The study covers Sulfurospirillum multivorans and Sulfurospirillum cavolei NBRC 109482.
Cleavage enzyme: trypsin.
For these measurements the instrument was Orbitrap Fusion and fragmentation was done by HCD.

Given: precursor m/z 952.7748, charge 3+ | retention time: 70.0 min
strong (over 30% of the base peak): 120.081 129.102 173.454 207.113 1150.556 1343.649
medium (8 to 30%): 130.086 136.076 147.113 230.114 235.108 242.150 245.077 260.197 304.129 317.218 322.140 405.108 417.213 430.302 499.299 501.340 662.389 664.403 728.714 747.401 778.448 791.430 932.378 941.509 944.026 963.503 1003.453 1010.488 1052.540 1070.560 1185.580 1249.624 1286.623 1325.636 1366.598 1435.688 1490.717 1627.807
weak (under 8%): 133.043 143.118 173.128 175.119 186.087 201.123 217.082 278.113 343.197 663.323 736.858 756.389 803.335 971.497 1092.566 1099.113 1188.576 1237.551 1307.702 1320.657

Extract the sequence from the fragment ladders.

The precursor sits at m/z 952.7748 with charge 3+, so the neutral mass is 2855.303 Da.

The y ladder begins at 19.018 (water plus a proton) and is read from the C-terminus:
y1 147.113: +128.095 = K
y2 260.197: +113.084 = L/I
y3 317.218: +57.021 = G
y4 430.302: +113.084 = L/I
y5 501.340: +71.038 = A
y6 664.403: +163.063 = Y
y7 778.448: +114.045 = N
y8 941.509: +163.061 = Y
y9 1070.560: +129.051 = E
y10 1185.580: +115.020 = D
y11 1286.623: +101.043 = T
y12 1343.649: +57.026 = G
y13 1490.717: +147.068 = F
Last y ion to whole peptide (MH+): 1365.59 = a gap, not read here

We read the b series from the N-terminus, starting from a proton (1.007):
b2 235.108: +234.101 = possibly A + Y, or F + S, or H + P (order not shown)
b3 322.140: +87.032 = S
b? 662.389: +340.249 = a gap, not read here
b? 791.430: +129.041 = E
b? 1237.551: +446.121 = a gap, not read here
b? 1366.598: +129.047 = E

So far the sequence reads <234.101>S<340.249>E<446.121>EFGTDEYNYALGLK, with masses in place of the unread parts. Leu and Ile weigh the same, so both are written L.

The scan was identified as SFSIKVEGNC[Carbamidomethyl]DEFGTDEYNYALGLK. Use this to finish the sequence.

234.101: SF, 234.100 by calculation
340.249: IKV, 340.247 by calculation
446.121: GNC[Carbamidomethyl]D, 446.122 by calculation
Total: 2855.296 Da calculated, 2855.303 Da from the precursor.

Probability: 99%
Annotation: 120.081 [imm(F)], 129.102 [y1-H2O], 130.086 [y1-NH3], 133.043 [imm(C(cam))], 136.076 [imm(Y)], 147.113 [y1], 173.128 [int(SI-CO)], 201.123 [int(SI)], 207.113 [a2], 217.082 [int(TD)], 235.108 [b2], 242.150 [int(ALG)], 245.077 [int(DE)], 260.197 [y2], 278.113 [int(YN)], 304.129 [b3-H2O], 317.218 [y3], 322.140 [b3], 405.108 [int(C[Carbamidomethyl]DE)], 417.213 [b4-H2O], 430.302 [y4], 501.340 [y5], 662.389 [b6], 663.323 [y12-H2O++], 664.403 [y6], 736.858 [y13-H2O++], 778.448 [y7], 791.430 [b7], 941.509 [y8], 1052.540 [y9-H2O], 1070.560 [y9], 1185.580 [y10], 1237.551 [b11], 1286.623 [y11], 1325.636 [y12-H2O], 1343.649 [y12], 1366.598 [b12], 1490.717 [y13]